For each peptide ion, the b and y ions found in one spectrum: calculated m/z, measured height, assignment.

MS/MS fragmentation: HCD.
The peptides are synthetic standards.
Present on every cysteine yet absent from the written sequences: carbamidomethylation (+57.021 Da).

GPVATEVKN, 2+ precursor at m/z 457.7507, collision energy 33
133.06	10	y1
155.08	100	b2
254.15	30	b3
261.16	42	y2
325.19	9	b4
360.22	17	y3
429.24	11	y8(2+)
489.27	5	y4
590.31	25	y5
661.35	46	y6
760.42	16	y7

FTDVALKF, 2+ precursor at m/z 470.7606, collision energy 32
166.09	47	y1
249.12	36	b2
294.18	100	y2
364.15	27	b3
407.27	29	y3
463.22	8	b4
478.30	41	y4
577.37	24	y5
692.40	63	y6
775.43	7	b7
793.45	49	y7

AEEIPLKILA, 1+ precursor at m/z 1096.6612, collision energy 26
201.09	5	b2
330.13	17	b3
443.21	11	b4
444.32	15	y4
540.27	11	b5
653.35	10	b6
654.45	73	y6
767.54	9	y7
781.45	15	b7
894.53	100	b8
896.58	4	y8
1007.61	54	b9
1025.62	1	y9